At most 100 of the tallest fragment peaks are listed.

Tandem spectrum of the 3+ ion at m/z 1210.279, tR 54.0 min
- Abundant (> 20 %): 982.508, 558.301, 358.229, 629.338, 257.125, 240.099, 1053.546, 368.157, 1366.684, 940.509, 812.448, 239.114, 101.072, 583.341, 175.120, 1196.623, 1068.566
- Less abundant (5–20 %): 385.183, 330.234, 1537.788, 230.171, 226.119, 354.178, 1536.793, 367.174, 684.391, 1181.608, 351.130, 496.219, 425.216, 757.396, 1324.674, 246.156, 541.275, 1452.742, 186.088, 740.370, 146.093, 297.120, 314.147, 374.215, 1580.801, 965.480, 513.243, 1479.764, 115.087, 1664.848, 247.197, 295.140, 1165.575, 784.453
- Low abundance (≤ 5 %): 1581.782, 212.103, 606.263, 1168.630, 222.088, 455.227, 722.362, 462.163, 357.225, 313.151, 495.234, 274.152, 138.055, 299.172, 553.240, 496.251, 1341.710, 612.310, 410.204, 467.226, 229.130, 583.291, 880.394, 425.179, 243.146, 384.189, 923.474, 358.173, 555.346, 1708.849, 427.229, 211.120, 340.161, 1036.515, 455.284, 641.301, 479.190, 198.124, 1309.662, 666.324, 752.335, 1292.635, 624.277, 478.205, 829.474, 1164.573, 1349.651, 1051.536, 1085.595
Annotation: y1 at 175.120, y2 at 246.156, y3 at 374.215, y5 at 558.301, y6 at 629.338, y7 at 757.396, y9 at 982.508, y10 at 1053.546, y11 at 1181.608, y12 at 1309.662, y13 at 1366.684, y14 at 1479.764, y15 at 1536.793, y16 at 1664.848, b1 at 358.229, b2 at 455.284, b3 at 583.341, b4 at 684.391, b5 at 812.448, b6 at 940.509, b7 at 1068.566, b8 at 1196.623, b9 at 1324.674, b10 at 1452.742, b11 at 1580.801, b12 at 1708.849, y2-NH3 at 229.130, y5-NH3 at 541.275, y6-NH3 at 612.310, y7-NH3 at 740.370, y9-NH3 at 965.480, y10-NH3 at 1036.515, y11-NH3 at 1164.573, y12-NH3 at 1292.635, y13-NH3 at 1349.651, b6-NH3 at 923.474, b7-NH3 at 1051.536, a1 at 330.234, a3 at 555.346, a5 at 784.453, a8 at 1168.630, int(QG) at 186.088, int(PQ-CO) at 198.124, int(PQ) at 226.119, int(QQ) at 257.125, int(PSQ-H2O) at 295.140, int(QGL) at 299.172, int(PSQ) at 313.151, int(QQG) at 314.147, int(QTQ-H2O) at 340.161, int(PQQ) at 354.178, int(QTQ) at 358.173, int(QAPS) at 384.189, int(QQQ) at 385.183, int(QQAP) at 425.216, int(QQGL) at 427.229, int(PQTQ) at 455.227, int(QQQQ) at 513.243, immonium Q at 101.072, tag ion at 230.171, y15 M+1 at 1537.788
Suggested sequence: [TMT6plex]-QPQTQQQQQQQQQQQGLGQQAPQQAPSQAR 0.99
Cleavages seen: 26 of 29
Taxon: Mus musculus
Measured neutral mass: 3627.815 Da

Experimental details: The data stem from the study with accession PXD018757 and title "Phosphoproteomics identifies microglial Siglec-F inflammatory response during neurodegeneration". This one is from Mus musculus. Recorded for this sample: method: TMT labelled, phosphopeptide enrichment, LC-MS/MS. Peptides were generated by digestion with trypsin. Fragmentation: HCD.